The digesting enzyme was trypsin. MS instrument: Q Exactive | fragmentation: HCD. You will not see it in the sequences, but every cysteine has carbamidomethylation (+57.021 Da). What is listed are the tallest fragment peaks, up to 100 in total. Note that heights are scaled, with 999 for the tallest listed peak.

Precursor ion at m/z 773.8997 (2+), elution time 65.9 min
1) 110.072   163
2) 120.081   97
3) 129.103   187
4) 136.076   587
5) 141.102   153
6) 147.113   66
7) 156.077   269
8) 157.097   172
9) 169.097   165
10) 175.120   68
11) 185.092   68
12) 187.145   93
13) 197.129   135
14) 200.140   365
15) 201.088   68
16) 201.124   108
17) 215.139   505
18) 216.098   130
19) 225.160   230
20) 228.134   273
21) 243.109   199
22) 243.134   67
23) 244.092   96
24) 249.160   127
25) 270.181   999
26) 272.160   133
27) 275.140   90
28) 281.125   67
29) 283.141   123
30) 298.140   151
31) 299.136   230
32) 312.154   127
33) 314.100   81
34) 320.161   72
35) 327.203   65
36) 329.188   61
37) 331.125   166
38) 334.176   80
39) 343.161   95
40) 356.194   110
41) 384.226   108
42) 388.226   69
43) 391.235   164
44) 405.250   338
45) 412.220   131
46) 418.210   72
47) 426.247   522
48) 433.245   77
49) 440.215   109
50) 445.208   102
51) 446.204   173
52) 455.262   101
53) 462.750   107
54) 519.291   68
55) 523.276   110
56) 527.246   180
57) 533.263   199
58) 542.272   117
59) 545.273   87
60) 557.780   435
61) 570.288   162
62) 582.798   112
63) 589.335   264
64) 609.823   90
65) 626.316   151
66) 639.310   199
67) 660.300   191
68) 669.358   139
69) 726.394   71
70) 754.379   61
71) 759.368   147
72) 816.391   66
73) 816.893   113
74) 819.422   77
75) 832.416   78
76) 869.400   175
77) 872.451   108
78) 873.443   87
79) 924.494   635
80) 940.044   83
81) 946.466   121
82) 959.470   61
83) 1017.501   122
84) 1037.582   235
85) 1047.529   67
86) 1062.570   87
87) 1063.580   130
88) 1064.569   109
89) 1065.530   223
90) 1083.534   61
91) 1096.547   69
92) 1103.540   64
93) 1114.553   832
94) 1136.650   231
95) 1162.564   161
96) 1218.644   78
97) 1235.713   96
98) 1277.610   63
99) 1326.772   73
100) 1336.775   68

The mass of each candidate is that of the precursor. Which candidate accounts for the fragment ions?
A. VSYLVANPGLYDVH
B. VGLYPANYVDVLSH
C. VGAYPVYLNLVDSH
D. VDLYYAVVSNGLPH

Answer: B, VGLYPANYVDVLSH. How many b and y ions does each candidate match? 1 for A, 16 for B, 5 for C and 1 for D.

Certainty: 0.99
Ion assignments: y1 = 156.08; y2 = 243.11; y3 = 356.19; y4 = 455.26; y5 = 570.29; y6 = 669.36; y7 = 832.42; y8 = 946.47; y9 = 1017.50; y10 = 1114.55; y10++ = 557.78; y11 = 1277.61; y11++ = 639.31; b2 = 157.10; b3 = 270.18; b4 = 433.25; y10-H2O = 1096.55; a2 = 129.10; a4 = 405.25; int. PAN = 283.14; int. GLY = 334.18; int. YPAN = 446.20; int. PANYV = 545.27; int. PANYVD = 660.30; H immonium = 110.07; Y immonium = 136.08